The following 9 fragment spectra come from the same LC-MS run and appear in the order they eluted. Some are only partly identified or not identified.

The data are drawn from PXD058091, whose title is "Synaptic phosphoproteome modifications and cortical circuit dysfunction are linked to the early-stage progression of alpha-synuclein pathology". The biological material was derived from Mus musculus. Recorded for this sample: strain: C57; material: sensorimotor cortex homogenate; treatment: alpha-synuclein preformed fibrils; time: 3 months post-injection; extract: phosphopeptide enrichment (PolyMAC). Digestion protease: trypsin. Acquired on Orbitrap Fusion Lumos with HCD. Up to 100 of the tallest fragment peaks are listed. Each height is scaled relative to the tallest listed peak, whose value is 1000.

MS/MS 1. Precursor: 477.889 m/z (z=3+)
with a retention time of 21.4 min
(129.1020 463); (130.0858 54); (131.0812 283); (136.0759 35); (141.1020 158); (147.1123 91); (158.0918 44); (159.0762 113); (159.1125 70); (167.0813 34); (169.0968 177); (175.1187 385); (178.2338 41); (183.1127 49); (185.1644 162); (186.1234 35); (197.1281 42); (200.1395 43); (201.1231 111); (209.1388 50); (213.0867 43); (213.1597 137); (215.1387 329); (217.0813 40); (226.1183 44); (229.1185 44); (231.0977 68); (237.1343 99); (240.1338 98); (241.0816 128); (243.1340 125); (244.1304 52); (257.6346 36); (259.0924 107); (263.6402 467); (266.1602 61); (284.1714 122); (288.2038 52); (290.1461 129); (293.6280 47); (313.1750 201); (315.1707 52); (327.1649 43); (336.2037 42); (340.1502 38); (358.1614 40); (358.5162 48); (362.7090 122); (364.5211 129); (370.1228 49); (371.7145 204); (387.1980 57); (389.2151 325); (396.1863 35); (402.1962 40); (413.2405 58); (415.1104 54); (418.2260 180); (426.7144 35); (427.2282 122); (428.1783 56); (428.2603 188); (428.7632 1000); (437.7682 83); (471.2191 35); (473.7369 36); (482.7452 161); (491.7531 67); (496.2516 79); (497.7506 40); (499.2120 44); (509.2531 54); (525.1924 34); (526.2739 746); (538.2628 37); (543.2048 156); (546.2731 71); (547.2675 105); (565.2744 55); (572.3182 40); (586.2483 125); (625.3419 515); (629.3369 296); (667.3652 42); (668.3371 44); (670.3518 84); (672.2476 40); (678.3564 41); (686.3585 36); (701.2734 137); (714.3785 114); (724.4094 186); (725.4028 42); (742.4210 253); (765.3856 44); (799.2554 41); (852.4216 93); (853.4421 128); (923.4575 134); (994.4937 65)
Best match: LEPAASSLS[Phospho]PDHK
P(correct): 0.85
Molecular formula: C58H95N16O24P | Share of listed intensity explained: 16% | Backbone bonds with an ion: 4 of 12 | Residues the ladder does not order: L1-E2, P3-S9, P10-D11
Ion assignments: {"y1-H2O": 129.1020, "a2": 215.1387, "y9-H3PO4": 923.4575, "b2": 243.1340, "y2": 284.1714, "y8-H3PO4": 852.4216, "y1": 147.1123, "y4": 496.2516, "y11-H3PO4^2": 546.2731, "y10-H3PO4": 994.4937, "y2-H2O": 266.1602, "y5-H3PO4": 565.2744, "y1-NH3": 130.0858, "y7-H3PO4": 765.3856, "y6-H3PO4": 678.3564, "y10-H3PO4^2": 497.7506, "y8-H3PO4^2": 426.7144}

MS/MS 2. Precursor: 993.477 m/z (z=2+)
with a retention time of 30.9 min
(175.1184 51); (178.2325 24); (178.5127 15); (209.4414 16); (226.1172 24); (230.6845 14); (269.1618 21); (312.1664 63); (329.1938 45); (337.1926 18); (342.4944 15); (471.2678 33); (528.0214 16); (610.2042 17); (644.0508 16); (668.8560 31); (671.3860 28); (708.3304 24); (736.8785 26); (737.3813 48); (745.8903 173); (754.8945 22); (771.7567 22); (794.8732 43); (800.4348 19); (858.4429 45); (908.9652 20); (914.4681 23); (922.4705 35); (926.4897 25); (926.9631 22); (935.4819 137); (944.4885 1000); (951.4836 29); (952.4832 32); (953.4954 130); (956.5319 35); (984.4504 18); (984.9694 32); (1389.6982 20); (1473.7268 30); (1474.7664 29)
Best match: ATGPAPGPS[Phospho]VDRETVAAPGR
P(correct): 0.99
Molecular formula: C80H133N26O31P | Share of listed intensity explained: 66% | Backbone bonds with an ion: 7 of 19 | Residues the ladder does not order: A1-A5, P6-D11, T14-V15, P18-G19
Ion assignments: {"p-H3PO4^2": 944.4885, "y15-H3PO4^2": 745.8903, "y3-NH3": 312.1664, "y1": 175.1184, "y3": 329.1938, "y18-H3PO4^2": 858.4429, "y15^2": 794.8732, "y9": 956.5319, "y5": 471.2678, "p-NH3^2": 984.9694, "y13-H3PO4^2": 668.8560, "y7": 671.3860, "internal GPA": 226.1172, "y19-H3PO4^2": 908.9652, "y8": 800.4348}

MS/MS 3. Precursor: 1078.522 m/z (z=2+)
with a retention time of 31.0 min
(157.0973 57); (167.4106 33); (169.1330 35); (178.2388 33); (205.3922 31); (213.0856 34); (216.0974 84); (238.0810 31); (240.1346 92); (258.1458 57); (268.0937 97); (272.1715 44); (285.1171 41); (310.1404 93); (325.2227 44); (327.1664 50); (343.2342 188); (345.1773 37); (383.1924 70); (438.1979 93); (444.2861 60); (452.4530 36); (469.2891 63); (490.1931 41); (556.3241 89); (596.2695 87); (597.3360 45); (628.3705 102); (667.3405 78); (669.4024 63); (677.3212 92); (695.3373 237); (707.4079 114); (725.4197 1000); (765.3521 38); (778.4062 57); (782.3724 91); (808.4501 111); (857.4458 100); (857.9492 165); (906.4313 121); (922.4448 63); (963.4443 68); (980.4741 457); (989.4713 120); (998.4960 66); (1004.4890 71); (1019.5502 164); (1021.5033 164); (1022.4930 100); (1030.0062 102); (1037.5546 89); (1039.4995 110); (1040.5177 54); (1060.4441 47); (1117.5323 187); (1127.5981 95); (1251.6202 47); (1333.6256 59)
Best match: EKSPPDQSAVPNT[Phospho]PPSTPVK
P(correct): 0.90
Molecular formula: C90H147N24O35P | Share of listed intensity explained: 60% | Backbone bonds with an ion: 9 of 19 | Residues the ladder does not order: E1-K2, P4-Q7, S8-V10, P11-N12, P15-S16, P18-K20
Ion assignments: {"y7": 725.4197, "y3": 343.2342, "y10": 1117.5323, "y17-H3PO4^2 isotope": 857.9492, "y10-H3PO4": 1019.5502, "b10-H2O": 1021.5033, "y8": 906.4313, "y7-H2O": 707.4079, "y8-H3PO4": 808.4501, "b10": 1039.4995, "y6": 628.3705, "b10-NH3": 1022.4930, "y17-H3PO4^2": 857.4458, "internal PPDQ": 438.1979, "internal PPD": 310.1404, "b2-H2O": 240.1346, "b7": 782.3724, "internal PPDQSA": 596.2695, "internal QS": 216.0974, "internal PPST": 383.1924, "b9-H2O": 922.4448, "y4": 444.2861, "b13-H3PO4": 1333.6256, "b2": 258.1458, "b3-H2O": 327.1664, "y3-H2O": 325.2227, "b7-NH3": 765.3521, "b3": 345.1773, "internal PD": 213.0856}

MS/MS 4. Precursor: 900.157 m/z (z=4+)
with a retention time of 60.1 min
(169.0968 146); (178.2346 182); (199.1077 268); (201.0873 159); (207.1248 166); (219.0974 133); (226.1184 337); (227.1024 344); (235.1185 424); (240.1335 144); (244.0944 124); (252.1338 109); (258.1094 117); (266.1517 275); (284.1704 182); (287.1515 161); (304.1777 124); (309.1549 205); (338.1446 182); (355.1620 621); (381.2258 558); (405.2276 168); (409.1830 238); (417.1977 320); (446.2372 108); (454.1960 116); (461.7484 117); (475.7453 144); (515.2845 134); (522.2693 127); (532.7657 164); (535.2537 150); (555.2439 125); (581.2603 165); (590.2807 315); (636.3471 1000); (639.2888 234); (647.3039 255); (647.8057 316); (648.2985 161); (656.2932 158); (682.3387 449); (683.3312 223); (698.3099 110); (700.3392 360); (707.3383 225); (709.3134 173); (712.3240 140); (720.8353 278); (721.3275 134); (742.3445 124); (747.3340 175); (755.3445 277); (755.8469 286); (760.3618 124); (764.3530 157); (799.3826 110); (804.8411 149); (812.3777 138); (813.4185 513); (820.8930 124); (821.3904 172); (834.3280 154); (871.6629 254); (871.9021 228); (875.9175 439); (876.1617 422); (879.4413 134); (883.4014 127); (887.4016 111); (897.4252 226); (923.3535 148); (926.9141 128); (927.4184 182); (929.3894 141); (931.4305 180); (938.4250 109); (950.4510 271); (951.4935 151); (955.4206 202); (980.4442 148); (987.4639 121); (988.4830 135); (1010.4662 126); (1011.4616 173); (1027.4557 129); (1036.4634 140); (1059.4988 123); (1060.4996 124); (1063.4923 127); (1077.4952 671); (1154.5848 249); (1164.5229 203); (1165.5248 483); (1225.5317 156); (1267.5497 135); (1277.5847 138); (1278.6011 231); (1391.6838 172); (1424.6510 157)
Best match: FRTPS[Phospho]ELHNDNFSLSTIAEGSHPNDDPSAPHK
P(correct): 0.80
Competing matches: FRT[Phospho]PSELHNDNFSLSTIAEGSHPNDDPSAPHK 0.15
Same sequence; the site is what is uncertain.
Ion assignments for the leading candidate: {"y6": 636.3471, "y10": 1077.4952, "y3": 381.2258, "b7-H3PO4": 813.4185, "b6-H3PO4": 700.3392, "b11-H3PO4^2 isotope": 647.8057, "b10-H3PO4^2": 590.2807, "b12-H3PO4^2": 720.8353, "b11-H3PO4^2": 647.3039, "b16-NH3^2": 955.4206, "y2": 284.1704, "b19^3": 747.3340, "b17-H2O^2": 1011.4616, "b14-H3PO4^2 isotope": 821.3904, "b3": 405.2276, "b9-H3PO4^2": 532.7657, "b2-NH3": 287.1515, "b13-H3PO4^2": 764.3530, "y9": 980.4442, "b8-H3PO4^2": 475.7453, "y5-NH3": 522.2693, "b14-H3PO4^2": 820.8930, "y10-H2O isotope": 1060.4996, "b2": 304.1777, "y10-H2O": 1059.4988, "internal AEG": 258.1094}

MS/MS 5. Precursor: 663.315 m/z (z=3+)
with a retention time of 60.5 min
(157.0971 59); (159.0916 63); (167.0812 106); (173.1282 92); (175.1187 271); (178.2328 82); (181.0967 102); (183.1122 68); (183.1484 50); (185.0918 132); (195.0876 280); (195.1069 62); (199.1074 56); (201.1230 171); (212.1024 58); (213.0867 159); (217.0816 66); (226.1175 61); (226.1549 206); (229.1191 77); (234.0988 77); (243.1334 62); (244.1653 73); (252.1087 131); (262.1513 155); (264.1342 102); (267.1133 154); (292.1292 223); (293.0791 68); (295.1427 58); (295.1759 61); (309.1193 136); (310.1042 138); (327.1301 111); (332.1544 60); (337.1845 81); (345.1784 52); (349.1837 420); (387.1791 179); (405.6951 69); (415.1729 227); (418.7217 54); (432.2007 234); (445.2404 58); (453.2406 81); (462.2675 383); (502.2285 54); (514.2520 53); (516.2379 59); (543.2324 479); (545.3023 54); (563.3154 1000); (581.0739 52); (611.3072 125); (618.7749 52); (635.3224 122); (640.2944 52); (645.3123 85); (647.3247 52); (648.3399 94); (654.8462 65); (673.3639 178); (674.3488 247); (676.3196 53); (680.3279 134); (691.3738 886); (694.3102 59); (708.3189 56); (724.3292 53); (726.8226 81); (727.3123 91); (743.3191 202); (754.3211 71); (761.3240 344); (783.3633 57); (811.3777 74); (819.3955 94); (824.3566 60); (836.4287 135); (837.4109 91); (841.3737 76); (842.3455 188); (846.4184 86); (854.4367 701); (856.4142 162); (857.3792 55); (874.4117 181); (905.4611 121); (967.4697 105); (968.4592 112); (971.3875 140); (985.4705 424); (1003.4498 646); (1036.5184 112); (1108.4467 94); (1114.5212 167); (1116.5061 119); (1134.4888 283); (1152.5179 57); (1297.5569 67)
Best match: KPS[Phospho]PPSSLEMYQTLSSR
P(correct): 0.90
Molecular formula: C82H135N22O31PS | Share of listed intensity explained: 62% | Backbone bonds with an ion: 11 of 16 | Residues the ladder does not order: K1-P2, S3-S7
Ion assignments: {"y5": 563.3154, "y6": 691.3738, "y7": 854.4367, "b9": 1003.4498, "y8": 985.4705, "y3": 349.1837, "y4": 462.2675, "b7": 761.3240, "b10": 1134.4888, "y1": 175.1187, "y6-NH3": 674.3488, "internal YQ": 292.1292, "b2": 226.1549, "b7-H2O": 743.3191, "b8": 874.4117, "y6-H2O": 673.3639, "internal SL": 201.1230, "y9": 1114.5212, "y2": 262.1513, "y7-H2O": 836.4287, "internal PS": 185.0918, "internal PPSSLE": 611.3072, "y8-NH3": 968.4592, "b10-H3PO4": 1036.5184, "internal PS-H2O": 167.0812, "y8-H2O": 967.4697, "internal YQ-CO": 264.1342, "internal SL-CO": 173.1282, "y7-NH3": 837.4109, "a8": 846.4184, "b9-H3PO4^2": 453.2406, "y6-H2O^2": 337.1845, "b14-H2O^2": 811.3777, "internal SL-H2O": 183.1122, "b11": 1297.5569, "internal LE": 243.1334, "b3-H3PO4": 295.1759, "y3-NH3": 332.1544, "internal PS-CO": 157.0971, "y4-NH3": 445.2404, "b8-NH3": 857.3792, "y7-H2O^2": 418.7217, "y5-H2O": 545.3023, "b9^2": 502.2285, "internal PSSLE": 514.2520}

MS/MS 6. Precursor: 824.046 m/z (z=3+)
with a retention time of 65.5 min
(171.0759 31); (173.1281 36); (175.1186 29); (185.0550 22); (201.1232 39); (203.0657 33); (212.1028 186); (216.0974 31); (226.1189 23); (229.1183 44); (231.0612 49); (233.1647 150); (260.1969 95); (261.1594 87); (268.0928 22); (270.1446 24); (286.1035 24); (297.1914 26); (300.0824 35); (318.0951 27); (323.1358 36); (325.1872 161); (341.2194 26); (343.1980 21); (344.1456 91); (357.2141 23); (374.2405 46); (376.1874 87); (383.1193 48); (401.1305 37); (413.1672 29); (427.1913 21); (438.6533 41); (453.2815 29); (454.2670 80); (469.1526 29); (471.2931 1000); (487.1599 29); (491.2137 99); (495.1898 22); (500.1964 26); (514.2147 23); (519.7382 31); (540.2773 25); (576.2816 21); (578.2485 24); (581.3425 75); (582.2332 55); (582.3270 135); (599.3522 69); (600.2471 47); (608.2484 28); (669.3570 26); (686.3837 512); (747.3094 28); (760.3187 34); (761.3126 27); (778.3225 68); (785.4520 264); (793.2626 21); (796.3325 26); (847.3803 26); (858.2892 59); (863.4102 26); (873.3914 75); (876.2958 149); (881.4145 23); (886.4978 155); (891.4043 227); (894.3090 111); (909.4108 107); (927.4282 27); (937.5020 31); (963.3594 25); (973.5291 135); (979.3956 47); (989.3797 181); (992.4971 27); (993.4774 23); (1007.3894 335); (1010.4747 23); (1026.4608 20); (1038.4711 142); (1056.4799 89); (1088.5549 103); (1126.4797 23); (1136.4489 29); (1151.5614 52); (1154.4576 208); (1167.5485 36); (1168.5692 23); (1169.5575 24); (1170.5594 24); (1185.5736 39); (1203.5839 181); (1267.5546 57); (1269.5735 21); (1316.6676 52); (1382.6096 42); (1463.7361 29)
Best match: KYS[Phospho]SC[Carbamidomethyl]STIFLDDSTVSQPNLK
P(correct): 0.45
Competing matches: KYSS[Phospho]C[Carbamidomethyl]STIFLDDSTVSQPNLK 0.45; KYSSC[Carbamidomethyl]S[Phospho]TIFLDDSTVSQPNLK 0.05
Same sequence; the site is what is uncertain.
Ion assignments for the leading candidate: {"y4": 471.2931, "y6": 686.3837, "b8": 1007.3894, "y7": 785.4520, "b9": 1154.4576, "internal PN": 212.1028, "b8-H2O": 989.3797, "y11": 1203.5839, "internal PNL": 325.1872, "y8": 886.4978, "internal IF-CO": 233.1647, "b7-H2O": 876.2958, "y9": 973.5291, "y5-NH3": 582.3270, "b7": 894.3090, "b8-H3PO4": 909.4108, "y10": 1088.5549, "internal FLDD": 491.2137, "y2": 260.1969, "internal LDD": 344.1456, "b9-H3PO4": 1056.4799, "internal IF": 261.1594, "internal FLD": 376.1874, "y4-NH3": 454.2670, "y5": 599.3522, "b10": 1267.5546, "y12": 1316.6676, "internal DD": 231.0612, "a8": 979.3956, "y3": 374.2405, "internal LD": 229.1183, "b7-H2O^2": 438.6533, "y11-H2O": 1185.5736, "internal TV": 201.1232, "internal TV-CO": 173.1281, "internal DDS-H2O": 300.0824, "internal DS": 203.0657, "internal SQ": 216.0974, "b9-H2O": 1136.4489, "y4-H2O": 453.2815, "y13": 1463.7361, "b5-H3PO4": 608.2484, "internal DDS": 318.0951, "b7-H3PO4": 796.3325, "y6-NH3": 669.3570, "b10-H3PO4 isotope": 1170.5594, "b10-H3PO4": 1169.5575, "internal QP": 226.1189, "y3-NH3": 357.2141, "b8-H2O^2": 495.1898, "internal DS-H2O": 185.0550, "internal SQPN": 427.1913, "b6": 793.2626}

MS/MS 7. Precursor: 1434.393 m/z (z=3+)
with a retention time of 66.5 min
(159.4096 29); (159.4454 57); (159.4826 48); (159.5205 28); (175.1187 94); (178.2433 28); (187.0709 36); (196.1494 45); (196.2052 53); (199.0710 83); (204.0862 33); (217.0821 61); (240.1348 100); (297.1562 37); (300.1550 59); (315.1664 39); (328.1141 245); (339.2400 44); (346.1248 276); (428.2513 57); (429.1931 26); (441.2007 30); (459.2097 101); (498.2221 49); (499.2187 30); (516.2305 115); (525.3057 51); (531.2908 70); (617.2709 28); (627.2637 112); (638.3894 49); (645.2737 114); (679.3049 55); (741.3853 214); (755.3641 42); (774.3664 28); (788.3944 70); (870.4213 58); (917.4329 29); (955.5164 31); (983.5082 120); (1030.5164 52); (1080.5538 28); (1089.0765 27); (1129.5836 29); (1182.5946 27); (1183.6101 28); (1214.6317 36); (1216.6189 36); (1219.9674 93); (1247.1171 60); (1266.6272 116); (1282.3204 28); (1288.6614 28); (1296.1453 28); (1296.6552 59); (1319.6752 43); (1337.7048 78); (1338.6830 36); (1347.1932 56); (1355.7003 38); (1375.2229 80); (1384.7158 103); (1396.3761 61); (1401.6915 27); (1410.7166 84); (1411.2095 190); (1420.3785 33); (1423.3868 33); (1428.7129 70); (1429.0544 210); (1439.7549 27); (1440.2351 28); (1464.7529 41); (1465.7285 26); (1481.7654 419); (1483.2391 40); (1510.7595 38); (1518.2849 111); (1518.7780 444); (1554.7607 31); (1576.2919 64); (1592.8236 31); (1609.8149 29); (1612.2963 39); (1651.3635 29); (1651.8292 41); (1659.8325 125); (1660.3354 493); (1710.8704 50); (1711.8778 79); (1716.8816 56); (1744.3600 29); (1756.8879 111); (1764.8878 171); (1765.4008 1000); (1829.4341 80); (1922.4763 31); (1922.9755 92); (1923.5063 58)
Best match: DTELGEKPLPADASEQGRPSTAIQVTQPPASVLEQEQVER
P(correct): 0.99
Molecular formula: C182H298N52O68 | Share of listed intensity explained: 50% | Backbone bonds with an ion: 22 of 39 | Residues the ladder does not order: D1-T2, A11-D12, A13-I23, Q24-V25, P29-A30, Q35-E36, Q37-E39
Ion assignments: {"y13": 1481.7654, "b3": 346.1248, "b3-H2O": 328.1141, "y13^2": 741.3853, "p-NH3^3 isotope": 1429.0544, "b27^2 isotope": 1411.2095, "y33^2": 1764.8878, "y31^2": 1659.8325, "b9": 983.5082, "b12": 1266.6272, "b5": 516.2305, "b6": 645.2737, "b6-H2O": 627.2637, "y28^2": 1518.2849, "y12": 1384.7158, "b4": 459.2097, "y1": 175.1187, "b27^2": 1410.7166, "b2-H2O": 199.0710, "y15 isotope": 1711.8778, "y6": 788.3944, "y4": 531.2908, "p-NH3^3": 1428.7129, "b2": 217.0821, "internal ELG": 300.1550, "b25^2 isotope": 1296.6552, "b8": 870.4213, "internal LGEK": 428.2513, "y8": 1030.5164, "y15": 1710.8704, "b5-H2O": 498.2221, "internal KPL": 339.2400, "b7-H2O": 755.3641, "y13-NH3": 1464.7529, "internal GEK": 315.1664, "internal GEK-H2O": 297.1562, "y10": 1216.6189, "internal GE": 187.0709, "a9": 955.5164, "b4-H2O": 441.2007, "y7": 917.4329, "y9": 1129.5836, "y14": 1609.8149, "b10": 1080.5538, "b25^2": 1296.1453, "b27-H2O^2": 1401.6915, "b23^2": 1182.5946}

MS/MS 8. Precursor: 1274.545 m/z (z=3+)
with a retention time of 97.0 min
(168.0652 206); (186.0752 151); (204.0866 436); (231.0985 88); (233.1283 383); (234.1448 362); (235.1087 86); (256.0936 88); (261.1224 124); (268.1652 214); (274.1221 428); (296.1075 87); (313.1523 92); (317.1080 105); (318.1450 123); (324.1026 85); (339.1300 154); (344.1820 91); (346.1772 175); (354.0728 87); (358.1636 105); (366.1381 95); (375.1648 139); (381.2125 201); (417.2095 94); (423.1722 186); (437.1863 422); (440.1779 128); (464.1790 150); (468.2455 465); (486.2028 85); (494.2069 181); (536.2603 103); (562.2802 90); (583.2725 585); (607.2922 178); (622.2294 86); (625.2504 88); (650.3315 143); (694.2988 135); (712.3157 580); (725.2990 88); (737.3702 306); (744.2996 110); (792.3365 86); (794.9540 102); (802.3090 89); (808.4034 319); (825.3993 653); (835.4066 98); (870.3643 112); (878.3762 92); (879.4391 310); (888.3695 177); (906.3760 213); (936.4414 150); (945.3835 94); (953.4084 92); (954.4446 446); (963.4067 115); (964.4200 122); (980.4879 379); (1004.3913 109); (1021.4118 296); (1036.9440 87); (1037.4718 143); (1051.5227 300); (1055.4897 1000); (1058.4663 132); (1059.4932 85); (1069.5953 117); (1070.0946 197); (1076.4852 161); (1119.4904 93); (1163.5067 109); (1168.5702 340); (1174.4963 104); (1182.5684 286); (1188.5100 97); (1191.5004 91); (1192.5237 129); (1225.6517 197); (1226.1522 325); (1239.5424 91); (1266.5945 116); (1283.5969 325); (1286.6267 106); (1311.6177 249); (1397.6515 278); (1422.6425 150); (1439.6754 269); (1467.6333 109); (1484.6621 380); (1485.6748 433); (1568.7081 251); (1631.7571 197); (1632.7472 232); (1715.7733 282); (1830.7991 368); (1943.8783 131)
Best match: GLPYGGSC[Carbamidomethyl]GGGIDGGGSSVTTS[Phospho]GEFSNDITELEDSFSK
P(correct): 0.30
Competing matches: GLPYGGSC[Carbamidomethyl]GGGIDGGGSSVTT[Phospho]SGEFSNDITELEDSFSK 0.20; GLPYGGSC[Carbamidomethyl]GGGIDGGGSS[Phospho]VTTSGEFSNDITELEDSFSK 0.20; GLPYGGSC[Carbamidomethyl]GGGIDGGGSSVT[Phospho]TSGEFSNDITELEDSFSK 0.15
Same sequence; the site is what is uncertain.
Ion assignments for the leading candidate: {"y9": 1055.4897, "y7": 825.3993, "y5": 583.2725, "y6": 712.3157, "y4": 468.2455, "y8": 954.4446, "y13 isotope": 1485.6748, "y13": 1484.6621, "y2": 234.1448, "y10": 1168.5702, "y11": 1283.5969, "y12": 1397.6515, "y14 isotope": 1632.7472, "b3": 268.1652, "b10": 906.3760, "y3": 381.2125, "y14": 1631.7571, "b10-H2O": 888.3695, "b12": 1076.4852, "internal FSND": 464.1790, "y8-H2O": 936.4414, "y9-H2O": 1037.4718, "internal PYGG": 375.1648, "y6-H2O": 694.2988, "b12-H2O": 1058.4663, "internal PYG": 318.1450, "b11": 963.4067, "y13-NH3": 1467.6333, "internal SND": 317.1080, "internal LED": 358.1636, "b11-H2O": 945.3835, "internal ITE": 344.1820, "b13": 1191.5004, "internal S[Phospho]GE": 354.0728, "internal PYGGSC[Carbamidomethyl]": 622.2294, "b8": 792.3365}

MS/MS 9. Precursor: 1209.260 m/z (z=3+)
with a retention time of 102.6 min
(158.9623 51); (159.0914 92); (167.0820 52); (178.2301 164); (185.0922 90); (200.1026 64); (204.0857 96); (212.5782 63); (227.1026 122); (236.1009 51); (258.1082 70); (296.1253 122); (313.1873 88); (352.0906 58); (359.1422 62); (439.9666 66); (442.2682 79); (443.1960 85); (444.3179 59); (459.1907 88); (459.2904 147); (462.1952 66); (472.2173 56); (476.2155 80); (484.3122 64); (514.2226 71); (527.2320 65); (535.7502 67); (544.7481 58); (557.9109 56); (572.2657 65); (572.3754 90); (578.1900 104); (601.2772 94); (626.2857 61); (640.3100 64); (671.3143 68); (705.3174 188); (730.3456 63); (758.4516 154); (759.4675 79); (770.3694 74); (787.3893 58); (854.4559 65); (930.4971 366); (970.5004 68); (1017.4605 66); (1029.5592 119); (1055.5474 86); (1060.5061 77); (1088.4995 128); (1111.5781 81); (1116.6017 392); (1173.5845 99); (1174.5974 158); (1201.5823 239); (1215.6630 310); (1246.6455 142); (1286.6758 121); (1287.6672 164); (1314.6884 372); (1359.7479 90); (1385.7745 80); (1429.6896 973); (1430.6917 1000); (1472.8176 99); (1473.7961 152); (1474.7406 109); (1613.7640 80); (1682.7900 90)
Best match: TGSESSRPNTALLDPSS[Phospho]PEFSAVVSVGDWLQAIK
P(correct): 0.85
Competing matches: TGSESSRPNTALLDPS[Phospho]SPEFSAVVSVGDWLQAIK 0.10
Same sequence; the site is what is uncertain.
Molecular formula: C155H246N41O57P | Share of listed intensity explained: 64% | Backbone bonds with an ion: 16 of 33 | Residues the ladder does not order: T1-R7, P8-T10, P15-S16, S17-F20, A22-V23, G27-D28, Q31-K34
Ion assignments for the leading candidate: {"b14 isotope": 1430.6917, "b14": 1429.6896, "y10": 1116.6017, "b13": 1314.6884, "y8": 930.4971, "y11": 1215.6630, "b12": 1201.5823, "b7": 705.3174, "y6": 758.4516, "y4": 459.2904, "b11": 1088.4995, "internal PE": 227.1026, "y9": 1029.5592, "a12": 1173.5845, "y14": 1472.8176, "immonium W": 159.0914, "internal PS": 185.0922, "y5": 572.3754, "b17-H3PO4": 1682.7900, "internal LQA": 313.1873, "b16": 1613.7640, "y13": 1385.7745, "y4-NH3": 442.2682, "a11": 1060.5061, "b11-H2O^2": 535.7502, "b10": 1017.4605, "internal QA": 200.1026, "b11^2": 544.7481, "internal PSS[Phospho]": 352.0906, "internal GDWL": 472.2173, "internal PS-H2O": 167.0820}